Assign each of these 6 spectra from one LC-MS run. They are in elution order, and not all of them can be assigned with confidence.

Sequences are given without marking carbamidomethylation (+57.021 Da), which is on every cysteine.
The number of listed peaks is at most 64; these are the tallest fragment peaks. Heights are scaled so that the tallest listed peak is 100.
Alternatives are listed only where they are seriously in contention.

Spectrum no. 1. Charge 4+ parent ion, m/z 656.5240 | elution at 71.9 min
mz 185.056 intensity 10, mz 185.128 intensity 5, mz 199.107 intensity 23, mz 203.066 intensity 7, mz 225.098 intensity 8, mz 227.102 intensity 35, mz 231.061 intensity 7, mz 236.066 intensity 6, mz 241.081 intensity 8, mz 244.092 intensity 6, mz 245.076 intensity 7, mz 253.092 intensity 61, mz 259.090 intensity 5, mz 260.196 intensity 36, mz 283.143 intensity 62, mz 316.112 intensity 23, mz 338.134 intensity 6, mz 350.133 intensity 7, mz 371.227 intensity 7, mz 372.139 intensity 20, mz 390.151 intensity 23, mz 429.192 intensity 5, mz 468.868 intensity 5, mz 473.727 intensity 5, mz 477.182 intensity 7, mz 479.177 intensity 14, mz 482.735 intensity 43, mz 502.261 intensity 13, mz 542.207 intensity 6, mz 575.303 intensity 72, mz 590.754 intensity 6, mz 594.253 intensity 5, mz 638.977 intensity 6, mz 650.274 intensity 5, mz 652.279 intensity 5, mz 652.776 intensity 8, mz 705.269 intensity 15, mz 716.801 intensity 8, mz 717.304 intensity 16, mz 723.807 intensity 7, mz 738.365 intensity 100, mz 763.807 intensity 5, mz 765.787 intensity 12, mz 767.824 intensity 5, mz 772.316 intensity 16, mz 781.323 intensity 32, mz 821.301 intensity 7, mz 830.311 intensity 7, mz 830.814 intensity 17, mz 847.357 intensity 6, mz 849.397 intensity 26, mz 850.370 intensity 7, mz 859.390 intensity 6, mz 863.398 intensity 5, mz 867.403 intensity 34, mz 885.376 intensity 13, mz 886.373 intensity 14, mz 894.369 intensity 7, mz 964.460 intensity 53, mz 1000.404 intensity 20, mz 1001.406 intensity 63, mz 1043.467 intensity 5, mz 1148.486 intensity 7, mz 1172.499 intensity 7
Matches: {"DHHSTHYRAS[Phospho]EEEPEYGEEIK": "45%", "DHHST[Phospho]HYRASEEEPEYGEEIK": "35%", "DHHS[Phospho]THYRASEEEPEYGEEIK": "10%"}
The site of the modification is ambiguous.
Ions assigned, assuming the first:
mz 185.056 intensity 10 (unassigned), mz 185.128 intensity 5 (unassigned), mz 199.107 intensity 23 (int EP-CO), mz 203.066 intensity 7 (unassigned), mz 225.098 intensity 8 (a2), mz 227.102 intensity 35 (int EP), mz 231.061 intensity 7 (unassigned), mz 236.066 intensity 6 (unassigned), mz 241.081 intensity 8 (int EE-H2O), mz 244.092 intensity 6 (unassigned), mz 245.076 intensity 7 (unassigned), mz 253.092 intensity 61 (b2), mz 259.090 intensity 5 (int EE), mz 260.196 intensity 36 (y2), mz 283.143 intensity 62 (unassigned), mz 316.112 intensity 23 (int GEE), mz 338.134 intensity 6 (unassigned), mz 350.133 intensity 7 (int EYG), mz 371.227 intensity 7 (y3-H2O), mz 372.139 intensity 20 (b3-H2O), mz 390.151 intensity 23 (b3), mz 429.192 intensity 5 (unassigned), mz 468.868 intensity 5 (unassigned), mz 473.727 intensity 5 (y8-H2O++), mz 477.182 intensity 7 (b4), mz 479.177 intensity 14 (int EYGE), mz 482.735 intensity 43 (y8++), mz 502.261 intensity 13 (unassigned), mz 542.207 intensity 6 (unassigned), mz 575.303 intensity 72 (y5), mz 590.754 intensity 6 (unassigned), mz 594.253 intensity 5 (unassigned), mz 638.977 intensity 6 (unassigned), mz 650.274 intensity 5 (unassigned), mz 652.279 intensity 5 (unassigned), mz 652.776 intensity 8 (unassigned), mz 705.269 intensity 15 (int PEYGEE), mz 716.801 intensity 8 (b12-H3PO4++), mz 717.304 intensity 16 (unassigned), mz 723.807 intensity 7 (unassigned), mz 738.365 intensity 100 (y6), mz 763.807 intensity 5 (unassigned), mz 765.787 intensity 12 (b12++), mz 767.824 intensity 5 (unassigned), mz 772.316 intensity 16 (unassigned), mz 781.323 intensity 32 (b13-H3PO4++), mz 821.301 intensity 7 (b13-H2O++), mz 830.311 intensity 7 (b13++), mz 830.814 intensity 17 (unassigned), mz 847.357 intensity 6 (unassigned), mz 849.397 intensity 26 (y7-H2O), mz 850.370 intensity 7 (unassigned), mz 859.390 intensity 6 (unassigned), mz 863.398 intensity 5 (unassigned), mz 867.403 intensity 34 (y7), mz 885.376 intensity 13 (unassigned), mz 886.373 intensity 14 (unassigned), mz 894.369 intensity 7 (b15-H3PO4++), mz 964.460 intensity 53 (y8), mz 1000.404 intensity 20 (unassigned), mz 1001.406 intensity 63 (unassigned), mz 1043.467 intensity 5 (unassigned), mz 1148.486 intensity 7 (unassigned), mz 1172.499 intensity 7 (unassigned)

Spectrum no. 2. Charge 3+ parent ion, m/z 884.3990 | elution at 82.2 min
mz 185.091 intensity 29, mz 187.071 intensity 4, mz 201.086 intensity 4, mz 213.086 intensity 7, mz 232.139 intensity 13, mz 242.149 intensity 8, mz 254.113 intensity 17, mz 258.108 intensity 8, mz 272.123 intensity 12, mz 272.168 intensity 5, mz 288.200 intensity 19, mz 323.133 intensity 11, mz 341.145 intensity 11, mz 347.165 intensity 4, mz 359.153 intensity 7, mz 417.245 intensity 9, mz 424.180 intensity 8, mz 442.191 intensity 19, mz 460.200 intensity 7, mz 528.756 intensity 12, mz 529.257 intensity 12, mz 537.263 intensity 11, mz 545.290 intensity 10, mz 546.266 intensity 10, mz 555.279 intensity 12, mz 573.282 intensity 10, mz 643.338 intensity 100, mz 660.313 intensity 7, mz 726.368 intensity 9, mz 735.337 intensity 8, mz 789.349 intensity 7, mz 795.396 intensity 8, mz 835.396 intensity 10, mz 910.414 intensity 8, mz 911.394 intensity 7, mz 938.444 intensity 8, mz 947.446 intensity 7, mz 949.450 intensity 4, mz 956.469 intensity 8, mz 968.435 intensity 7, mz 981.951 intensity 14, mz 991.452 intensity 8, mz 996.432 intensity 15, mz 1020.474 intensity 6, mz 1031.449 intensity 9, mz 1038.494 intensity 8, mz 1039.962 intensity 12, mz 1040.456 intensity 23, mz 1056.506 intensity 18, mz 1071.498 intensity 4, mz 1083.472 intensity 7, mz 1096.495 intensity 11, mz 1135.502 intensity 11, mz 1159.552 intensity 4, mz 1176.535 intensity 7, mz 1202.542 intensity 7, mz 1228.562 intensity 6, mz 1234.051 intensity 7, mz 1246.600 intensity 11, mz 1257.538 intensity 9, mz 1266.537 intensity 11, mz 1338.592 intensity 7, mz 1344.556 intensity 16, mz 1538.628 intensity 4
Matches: {"SPSSTLSGPDLAGHSSSATST[Phospho]PEELR": "70%", "SPSSTLSGPDLAGHSSSATS[Phospho]TPEELR": "20%", "SPSSTLSGPDLAGHSSSAT[Phospho]STPEELR": "5%"}
The site of the modification is ambiguous.
Ions assigned, assuming the first:
mz 185.091 intensity 29 (b2), mz 187.071 intensity 4 (unassigned), mz 201.086 intensity 4 (unassigned), mz 213.086 intensity 7 (int PD), mz 232.139 intensity 13 (unassigned), mz 242.149 intensity 8 (int LAG), mz 254.113 intensity 17 (b3-H2O), mz 258.108 intensity 8 (unassigned), mz 272.123 intensity 12 (b3), mz 272.168 intensity 5 (unassigned), mz 288.200 intensity 19 (y2), mz 323.133 intensity 11 (unassigned), mz 341.145 intensity 11 (b4-H2O), mz 347.165 intensity 4 (unassigned), mz 359.153 intensity 7 (b4), mz 417.245 intensity 9 (y3), mz 424.180 intensity 8 (unassigned), mz 442.191 intensity 19 (b5-H2O), mz 460.200 intensity 7 (b5), mz 528.756 intensity 12 (unassigned), mz 529.257 intensity 12 (y4-NH3), mz 537.263 intensity 11 (unassigned), mz 545.290 intensity 10 (a6), mz 546.266 intensity 10 (unassigned), mz 555.279 intensity 12 (b6-H2O), mz 573.282 intensity 10 (b6), mz 643.338 intensity 100 (y5), mz 660.313 intensity 7 (b7), mz 726.368 intensity 9 (y6-H3PO4), mz 735.337 intensity 8 (unassigned), mz 789.349 intensity 7 (unassigned), mz 795.396 intensity 8 (unassigned), mz 835.396 intensity 10 (unassigned), mz 910.414 intensity 8 (y17-H2O++), mz 911.394 intensity 7 (y7), mz 938.444 intensity 8 (unassigned), mz 947.446 intensity 7 (y19-H3PO4++), mz 949.450 intensity 4 (unassigned), mz 956.469 intensity 8 (unassigned), mz 968.435 intensity 7 (unassigned), mz 981.951 intensity 14 (unassigned), mz 991.452 intensity 8 (unassigned), mz 996.432 intensity 15 (y19++), mz 1020.474 intensity 6 (unassigned), mz 1031.449 intensity 9 (y20-NH3++), mz 1038.494 intensity 8 (unassigned), mz 1039.962 intensity 12 (y20++), mz 1040.456 intensity 23 (y20++ M+1), mz 1056.506 intensity 18 (unassigned), mz 1071.498 intensity 4 (unassigned), mz 1083.472 intensity 7 (y9), mz 1096.495 intensity 11 (y21++), mz 1135.502 intensity 11 (unassigned), mz 1159.552 intensity 4 (y11-H3PO4), mz 1176.535 intensity 7 (unassigned), mz 1202.542 intensity 7 (unassigned), mz 1228.562 intensity 6 (unassigned), mz 1234.051 intensity 7 (y24++), mz 1246.600 intensity 11 (y12-H3PO4), mz 1257.538 intensity 9 (y11), mz 1266.537 intensity 11 (unassigned), mz 1338.592 intensity 7 (unassigned), mz 1344.556 intensity 16 (y12), mz 1538.628 intensity 4 (y14)

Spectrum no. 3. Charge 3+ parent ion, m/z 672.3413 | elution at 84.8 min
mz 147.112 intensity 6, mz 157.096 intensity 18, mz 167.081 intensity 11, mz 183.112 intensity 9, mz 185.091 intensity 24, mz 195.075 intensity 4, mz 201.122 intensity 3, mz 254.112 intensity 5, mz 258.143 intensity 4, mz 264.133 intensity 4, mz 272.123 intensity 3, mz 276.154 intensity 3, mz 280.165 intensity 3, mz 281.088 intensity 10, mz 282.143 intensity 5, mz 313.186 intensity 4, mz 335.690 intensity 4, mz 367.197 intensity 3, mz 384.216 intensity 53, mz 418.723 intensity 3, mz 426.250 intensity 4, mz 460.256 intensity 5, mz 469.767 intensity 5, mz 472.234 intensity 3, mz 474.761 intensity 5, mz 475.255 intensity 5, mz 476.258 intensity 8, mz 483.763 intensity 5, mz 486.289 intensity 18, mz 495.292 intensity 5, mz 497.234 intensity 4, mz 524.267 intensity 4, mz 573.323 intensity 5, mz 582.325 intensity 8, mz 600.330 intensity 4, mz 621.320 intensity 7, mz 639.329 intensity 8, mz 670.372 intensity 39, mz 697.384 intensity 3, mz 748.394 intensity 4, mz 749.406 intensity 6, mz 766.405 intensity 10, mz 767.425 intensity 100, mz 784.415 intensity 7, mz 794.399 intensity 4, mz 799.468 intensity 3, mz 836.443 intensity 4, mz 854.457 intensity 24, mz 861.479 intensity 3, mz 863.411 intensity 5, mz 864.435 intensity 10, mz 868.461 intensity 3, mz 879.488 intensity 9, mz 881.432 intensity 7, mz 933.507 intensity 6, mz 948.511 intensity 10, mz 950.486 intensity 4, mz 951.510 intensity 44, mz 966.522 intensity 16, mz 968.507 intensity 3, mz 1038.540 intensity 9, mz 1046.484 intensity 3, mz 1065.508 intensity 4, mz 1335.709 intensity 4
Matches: {"LS[Phospho]PSKSPSLSPSPPSPLEK": "70%", "LSPSKSPS[Phospho]LSPSPPSPLEK": "20%"}
The site of the modification is ambiguous.
Ions assigned, assuming the first:
mz 147.112 intensity 6 (y1), mz 157.096 intensity 18 (int PS-CO), mz 167.081 intensity 11 (int PS-H2O), mz 183.112 intensity 9 (b2-H3PO4), mz 185.091 intensity 24 (int PS), mz 195.075 intensity 4 (unassigned), mz 201.122 intensity 3 (int SL), mz 254.112 intensity 5 (int SPS-H2O), mz 258.143 intensity 4 (y2-H2O), mz 264.133 intensity 4 (int PSP-H2O), mz 272.123 intensity 3 (int SPS), mz 276.154 intensity 3 (y2), mz 280.165 intensity 3 (b3-H3PO4), mz 281.088 intensity 10 (b2), mz 282.143 intensity 5 (int PSP), mz 313.186 intensity 4 (int PSK), mz 335.690 intensity 4 (y6++), mz 367.197 intensity 3 (b4-H3PO4), mz 384.216 intensity 53 (y7++), mz 418.723 intensity 3 (y8-H2O++), mz 426.250 intensity 4 (unassigned), mz 460.256 intensity 5 (unassigned), mz 469.767 intensity 5 (unassigned), mz 472.234 intensity 3 (unassigned), mz 474.761 intensity 5 (unassigned), mz 475.255 intensity 5 (unassigned), mz 476.258 intensity 8 (y9++), mz 483.763 intensity 5 (b10-H3PO4++), mz 486.289 intensity 18 (y4), mz 495.292 intensity 5 (b5-H3PO4), mz 497.234 intensity 4 (unassigned), mz 524.267 intensity 4 (int PSPLE), mz 573.323 intensity 5 (y5), mz 582.325 intensity 8 (b6-H3PO4), mz 600.330 intensity 4 (unassigned), mz 621.320 intensity 7 (int PPSPLE), mz 639.329 intensity 8 (unassigned), mz 670.372 intensity 39 (y6), mz 697.384 intensity 3 (unassigned), mz 748.394 intensity 4 (unassigned), mz 749.406 intensity 6 (unassigned), mz 766.405 intensity 10 (b8-H3PO4), mz 767.425 intensity 100 (y7), mz 784.415 intensity 7 (unassigned), mz 794.399 intensity 4 (unassigned), mz 799.468 intensity 3 (unassigned), mz 836.443 intensity 4 (y8-H2O), mz 854.457 intensity 24 (y8), mz 861.479 intensity 3 (unassigned), mz 863.411 intensity 5 (unassigned), mz 864.435 intensity 10 (unassigned), mz 868.461 intensity 3 (unassigned), mz 879.488 intensity 9 (b9-H3PO4), mz 881.432 intensity 7 (unassigned), mz 933.507 intensity 6 (y9-H2O), mz 948.511 intensity 10 (unassigned), mz 950.486 intensity 4 (unassigned), mz 951.510 intensity 44 (y9), mz 966.522 intensity 16 (b10-H3PO4), mz 968.507 intensity 3 (unassigned), mz 1038.540 intensity 9 (y10), mz 1046.484 intensity 3 (b10-H2O), mz 1065.508 intensity 4 (unassigned), mz 1335.709 intensity 4 (y13)

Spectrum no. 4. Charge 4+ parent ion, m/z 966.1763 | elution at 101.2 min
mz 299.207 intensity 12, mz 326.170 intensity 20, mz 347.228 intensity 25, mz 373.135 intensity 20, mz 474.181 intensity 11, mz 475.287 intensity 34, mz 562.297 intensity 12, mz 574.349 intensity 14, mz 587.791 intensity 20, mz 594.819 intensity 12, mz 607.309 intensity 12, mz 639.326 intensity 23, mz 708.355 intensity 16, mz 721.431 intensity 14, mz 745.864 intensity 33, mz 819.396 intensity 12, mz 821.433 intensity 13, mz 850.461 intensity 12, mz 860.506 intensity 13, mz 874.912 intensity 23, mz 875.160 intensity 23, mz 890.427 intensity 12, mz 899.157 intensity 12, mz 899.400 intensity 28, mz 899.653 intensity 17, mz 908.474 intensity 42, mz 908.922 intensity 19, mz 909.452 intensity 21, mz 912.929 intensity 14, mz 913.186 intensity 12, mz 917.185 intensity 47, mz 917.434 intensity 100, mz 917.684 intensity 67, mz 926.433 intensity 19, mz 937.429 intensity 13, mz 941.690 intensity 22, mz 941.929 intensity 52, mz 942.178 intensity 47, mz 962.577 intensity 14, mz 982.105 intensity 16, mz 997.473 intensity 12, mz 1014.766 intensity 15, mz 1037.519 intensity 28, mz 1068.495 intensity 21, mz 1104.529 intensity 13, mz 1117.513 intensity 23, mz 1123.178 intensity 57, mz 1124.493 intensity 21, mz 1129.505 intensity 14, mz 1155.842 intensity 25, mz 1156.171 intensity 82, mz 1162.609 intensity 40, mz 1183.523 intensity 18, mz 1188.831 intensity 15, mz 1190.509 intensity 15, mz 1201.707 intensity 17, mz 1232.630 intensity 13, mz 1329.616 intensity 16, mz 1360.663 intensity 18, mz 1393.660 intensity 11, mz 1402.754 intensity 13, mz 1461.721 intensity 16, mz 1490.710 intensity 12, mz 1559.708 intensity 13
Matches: {"VAKPDLVHQEAVDKEES[Phospho]YES[Phospho]SGEHESLTMESLK": "25%", "VAKPDLVHQEAVDKEESYES[Phospho]S[Phospho]GEHESLTMESLK": "20%", "VAKPDLVHQEAVDKEES[Phospho]YESS[Phospho]GEHESLTMESLK": "20%", "VAKPDLVHQEAVDKEESY[Phospho]ES[Phospho]SGEHESLTMESLK": "10%", "another sequence or form": "25%"}
The site of the modification is ambiguous.
Ions assigned, assuming the first:
mz 299.207 intensity 12 (b3), mz 326.170 intensity 20 (int PDL), mz 347.228 intensity 25 (y3), mz 373.135 intensity 20 (unassigned), mz 474.181 intensity 11 (unassigned), mz 475.287 intensity 34 (unassigned), mz 562.297 intensity 12 (int PDLVH), mz 574.349 intensity 14 (unassigned), mz 587.791 intensity 20 (y10++), mz 594.819 intensity 12 (b11++), mz 607.309 intensity 12 (y5), mz 639.326 intensity 23 (unassigned), mz 708.355 intensity 16 (y6), mz 721.431 intensity 14 (unassigned), mz 745.864 intensity 33 (unassigned), mz 819.396 intensity 12 (unassigned), mz 821.433 intensity 13 (y7), mz 850.461 intensity 12 (unassigned), mz 860.506 intensity 13 (b8), mz 874.912 intensity 23 (unassigned), mz 875.160 intensity 23 (unassigned), mz 890.427 intensity 12 (unassigned), mz 899.157 intensity 12 (unassigned), mz 899.400 intensity 28 (unassigned), mz 899.653 intensity 17 (unassigned), mz 908.474 intensity 42 (y8), mz 908.922 intensity 19 (unassigned), mz 909.452 intensity 21 (unassigned), mz 912.929 intensity 14 (unassigned), mz 913.186 intensity 12 (unassigned), mz 917.185 intensity 47 (unassigned), mz 917.434 intensity 100 (unassigned), mz 917.684 intensity 67 (unassigned), mz 926.433 intensity 19 (unassigned), mz 937.429 intensity 13 (unassigned), mz 941.690 intensity 22 (precursor-H3PO4++++), mz 941.929 intensity 52 (unassigned), mz 942.178 intensity 47 (unassigned), mz 962.577 intensity 14 (unassigned), mz 982.105 intensity 16 (unassigned), mz 997.473 intensity 12 (unassigned), mz 1014.766 intensity 15 (unassigned), mz 1037.519 intensity 28 (y9), mz 1068.495 intensity 21 (unassigned), mz 1104.529 intensity 13 (unassigned), mz 1117.513 intensity 23 (unassigned), mz 1123.178 intensity 57 (unassigned), mz 1124.493 intensity 21 (b19++), mz 1129.505 intensity 14 (unassigned), mz 1155.842 intensity 25 (unassigned), mz 1156.171 intensity 82 (y29+++), mz 1162.609 intensity 40 (unassigned), mz 1183.523 intensity 18 (unassigned), mz 1188.831 intensity 15 (unassigned), mz 1190.509 intensity 15 (unassigned), mz 1201.707 intensity 17 (unassigned), mz 1232.630 intensity 13 (unassigned), mz 1329.616 intensity 16 (unassigned), mz 1360.663 intensity 18 (y12), mz 1393.660 intensity 11 (unassigned), mz 1402.754 intensity 13 (b13), mz 1461.721 intensity 16 (unassigned), mz 1490.710 intensity 12 (unassigned), mz 1559.708 intensity 13 (unassigned)

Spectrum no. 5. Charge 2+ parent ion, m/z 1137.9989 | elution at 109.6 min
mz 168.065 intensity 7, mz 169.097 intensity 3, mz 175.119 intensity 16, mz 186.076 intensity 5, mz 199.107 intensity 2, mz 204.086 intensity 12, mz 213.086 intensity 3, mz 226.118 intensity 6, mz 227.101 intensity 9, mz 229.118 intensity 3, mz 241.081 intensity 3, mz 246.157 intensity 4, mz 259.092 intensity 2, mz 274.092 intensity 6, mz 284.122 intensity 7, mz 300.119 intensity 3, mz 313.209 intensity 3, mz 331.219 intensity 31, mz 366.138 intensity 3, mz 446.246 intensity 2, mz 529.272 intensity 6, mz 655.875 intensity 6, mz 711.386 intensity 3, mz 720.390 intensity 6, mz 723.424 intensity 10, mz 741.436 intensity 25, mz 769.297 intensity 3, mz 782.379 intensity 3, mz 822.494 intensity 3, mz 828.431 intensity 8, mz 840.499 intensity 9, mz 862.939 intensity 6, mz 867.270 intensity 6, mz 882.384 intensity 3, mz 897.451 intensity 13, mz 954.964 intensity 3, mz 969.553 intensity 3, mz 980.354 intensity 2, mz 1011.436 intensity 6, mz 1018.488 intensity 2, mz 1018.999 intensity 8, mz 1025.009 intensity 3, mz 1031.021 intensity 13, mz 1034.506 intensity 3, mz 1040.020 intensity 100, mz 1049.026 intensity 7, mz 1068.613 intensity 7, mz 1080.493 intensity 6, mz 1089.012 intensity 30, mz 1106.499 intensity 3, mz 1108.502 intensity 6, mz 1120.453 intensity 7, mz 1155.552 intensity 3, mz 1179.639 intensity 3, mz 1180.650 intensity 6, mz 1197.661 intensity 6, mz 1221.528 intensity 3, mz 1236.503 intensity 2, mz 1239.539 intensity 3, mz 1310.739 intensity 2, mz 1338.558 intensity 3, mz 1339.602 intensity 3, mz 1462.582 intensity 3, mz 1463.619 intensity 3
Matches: {"AVDS[Phospho]S[Phospho]SEEIEVEVPVVDRR": "95%", "AVDS[Phospho]SS[Phospho]EEIEVEVPVVDRR": "5%"}
The site of the modification is ambiguous.
Intensity explained: 38%; Bonds covered: 11 of 18; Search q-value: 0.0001; Order not fixed by the main ion series: A1-S5, S6-E7, P14-V16
Ions assigned, assuming the first:
mz 168.065 intensity 7 (unassigned), mz 169.097 intensity 3 (unassigned), mz 175.119 intensity 16 (y1), mz 186.076 intensity 5 (unassigned), mz 199.107 intensity 2 (unassigned), mz 204.086 intensity 12 (unassigned), mz 213.086 intensity 3 (unassigned), mz 226.118 intensity 6 (unassigned), mz 227.101 intensity 9 (unassigned), mz 229.118 intensity 3 (unassigned), mz 241.081 intensity 3 (unassigned), mz 246.157 intensity 4 (unassigned), mz 259.092 intensity 2 (unassigned), mz 274.092 intensity 6 (unassigned), mz 284.122 intensity 7 (unassigned), mz 300.119 intensity 3 (unassigned), mz 313.209 intensity 3 (y2-H2O), mz 331.219 intensity 31 (y2), mz 366.138 intensity 3 (unassigned), mz 446.246 intensity 2 (y3), mz 529.272 intensity 6 (unassigned), mz 655.875 intensity 6 (y11++), mz 711.386 intensity 3 (y12-H2O++), mz 720.390 intensity 6 (y12++), mz 723.424 intensity 10 (y6-H2O), mz 741.436 intensity 25 (y6), mz 769.297 intensity 3 (unassigned), mz 782.379 intensity 3 (unassigned), mz 822.494 intensity 3 (y7-H2O), mz 828.431 intensity 8 (y14++), mz 840.499 intensity 9 (y7), mz 862.939 intensity 6 (y15-H3PO4++), mz 867.270 intensity 6 (b8-H3PO4), mz 882.384 intensity 3 (unassigned), mz 897.451 intensity 13 (unassigned), mz 954.964 intensity 3 (unassigned), mz 969.553 intensity 3 (y8), mz 980.354 intensity 2 (b9-H3PO4), mz 1011.436 intensity 6 (unassigned), mz 1018.488 intensity 2 (unassigned), mz 1018.999 intensity 8 (unassigned), mz 1025.009 intensity 3 (unassigned), mz 1031.021 intensity 13 (unassigned), mz 1034.506 intensity 3 (unassigned), mz 1040.020 intensity 100 (unassigned), mz 1049.026 intensity 7 (unassigned), mz 1068.613 intensity 7 (y9), mz 1080.493 intensity 6 (unassigned), mz 1089.012 intensity 30 (precursor-H3PO4++), mz 1106.499 intensity 3 (unassigned), mz 1108.502 intensity 6 (unassigned), mz 1120.453 intensity 7 (unassigned), mz 1155.552 intensity 3 (unassigned), mz 1179.639 intensity 3 (y10-H2O), mz 1180.650 intensity 6 (unassigned), mz 1197.661 intensity 6 (y10), mz 1221.528 intensity 3 (unassigned), mz 1236.503 intensity 2 (unassigned), mz 1239.539 intensity 3 (unassigned), mz 1310.739 intensity 2 (y11), mz 1338.558 intensity 3 (unassigned), mz 1339.602 intensity 3 (unassigned), mz 1462.582 intensity 3 (unassigned), mz 1463.619 intensity 3 (unassigned)

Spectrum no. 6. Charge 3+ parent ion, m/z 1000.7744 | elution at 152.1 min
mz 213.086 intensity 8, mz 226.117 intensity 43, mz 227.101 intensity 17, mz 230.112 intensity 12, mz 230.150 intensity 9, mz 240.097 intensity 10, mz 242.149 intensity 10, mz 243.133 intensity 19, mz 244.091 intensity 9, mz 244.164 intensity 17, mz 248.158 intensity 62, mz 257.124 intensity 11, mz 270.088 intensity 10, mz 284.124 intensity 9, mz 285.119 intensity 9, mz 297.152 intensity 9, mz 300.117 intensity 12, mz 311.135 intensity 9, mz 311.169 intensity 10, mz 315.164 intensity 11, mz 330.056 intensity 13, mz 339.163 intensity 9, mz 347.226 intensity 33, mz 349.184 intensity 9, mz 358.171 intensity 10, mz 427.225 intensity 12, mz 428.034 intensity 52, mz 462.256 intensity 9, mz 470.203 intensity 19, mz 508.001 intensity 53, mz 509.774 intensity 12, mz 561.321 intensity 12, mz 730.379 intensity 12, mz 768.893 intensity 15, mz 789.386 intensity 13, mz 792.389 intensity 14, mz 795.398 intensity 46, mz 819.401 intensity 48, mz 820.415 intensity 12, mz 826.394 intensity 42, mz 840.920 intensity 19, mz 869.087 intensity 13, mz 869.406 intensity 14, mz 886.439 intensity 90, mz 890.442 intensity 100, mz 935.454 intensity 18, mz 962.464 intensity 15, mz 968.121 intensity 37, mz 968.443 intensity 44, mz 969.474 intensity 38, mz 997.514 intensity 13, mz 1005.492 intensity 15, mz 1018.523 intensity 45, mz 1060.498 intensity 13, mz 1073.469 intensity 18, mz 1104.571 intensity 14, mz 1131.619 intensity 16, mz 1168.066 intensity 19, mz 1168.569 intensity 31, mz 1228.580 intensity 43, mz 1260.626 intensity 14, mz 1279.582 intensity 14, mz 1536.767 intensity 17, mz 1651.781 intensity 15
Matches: {"S[Phospho]LMSS[Phospho]PEDLTKDFEELKAEEVDVTK": "50%", "SLMS[Phospho]S[Phospho]PEDLTKDFEELKAEEVDVTK": "30%", "S[Phospho]LMS[Phospho]SPEDLTKDFEELKAEEVDVTK": "20%"}
The site of the modification is ambiguous.
Ions assigned, assuming the first:
mz 213.086 intensity 8 (unassigned), mz 226.117 intensity 43 (unassigned), mz 227.101 intensity 17 (unassigned), mz 230.112 intensity 12 (unassigned), mz 230.150 intensity 9 (y2-H2O), mz 240.097 intensity 10 (unassigned), mz 242.149 intensity 10 (unassigned), mz 243.133 intensity 19 (unassigned), mz 244.091 intensity 9 (unassigned), mz 244.164 intensity 17 (unassigned), mz 248.158 intensity 62 (y2), mz 257.124 intensity 11 (unassigned), mz 270.088 intensity 10 (unassigned), mz 284.124 intensity 9 (unassigned), mz 285.119 intensity 9 (unassigned), mz 297.152 intensity 9 (unassigned), mz 300.117 intensity 12 (unassigned), mz 311.135 intensity 9 (unassigned), mz 311.169 intensity 10 (unassigned), mz 315.164 intensity 11 (unassigned), mz 330.056 intensity 13 (unassigned), mz 339.163 intensity 9 (unassigned), mz 347.226 intensity 33 (y3), mz 349.184 intensity 9 (unassigned), mz 358.171 intensity 10 (unassigned), mz 427.225 intensity 12 (unassigned), mz 428.034 intensity 52 (unassigned), mz 462.256 intensity 9 (y4), mz 470.203 intensity 19 (unassigned), mz 508.001 intensity 53 (unassigned), mz 509.774 intensity 12 (y9++), mz 561.321 intensity 12 (y5), mz 730.379 intensity 12 (unassigned), mz 768.893 intensity 15 (y13++), mz 789.386 intensity 13 (unassigned), mz 792.389 intensity 14 (unassigned), mz 795.398 intensity 46 (unassigned), mz 819.401 intensity 48 (y7), mz 820.415 intensity 12 (unassigned), mz 826.394 intensity 42 (y14++), mz 840.920 intensity 19 (unassigned), mz 869.087 intensity 13 (unassigned), mz 869.406 intensity 14 (unassigned), mz 886.439 intensity 90 (unassigned), mz 890.442 intensity 100 (y8), mz 935.454 intensity 18 (unassigned), mz 962.464 intensity 15 (unassigned), mz 968.121 intensity 37 (precursor-H3PO4+++), mz 968.443 intensity 44 (unassigned), mz 969.474 intensity 38 (unassigned), mz 997.514 intensity 13 (y17++), mz 1005.492 intensity 15 (unassigned), mz 1018.523 intensity 45 (y9), mz 1060.498 intensity 13 (unassigned), mz 1073.469 intensity 18 (unassigned), mz 1104.571 intensity 14 (unassigned), mz 1131.619 intensity 16 (y10), mz 1168.066 intensity 19 (y20++), mz 1168.569 intensity 31 (y20++ M+1), mz 1228.580 intensity 43 (unassigned), mz 1260.626 intensity 14 (unassigned), mz 1279.582 intensity 14 (unassigned), mz 1536.767 intensity 17 (y13), mz 1651.781 intensity 15 (y14)

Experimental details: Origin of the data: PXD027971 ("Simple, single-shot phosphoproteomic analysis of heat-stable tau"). The study's record names Macaca mulatta and Rattus norvegicus. Heat-stable (boiled, high salt, beta-mercaptoethanol) brain lysate; DTT or TCEP reduction, iodoacetamide alkylation, trypsin digestion, C18 desalting; total or TiO2-enriched phosphopeptides; nanoAcquity C18 140 min gradient, Q Exactive Plus, top-20 DDA HCD. Sample conditions: material: dorsolateral prefrontal cortex; time: 7 years of age; age group: young; extract: heat-stable fraction, TiO2 phosphopeptide enrichment. Digestion of the proteins employed trypsin.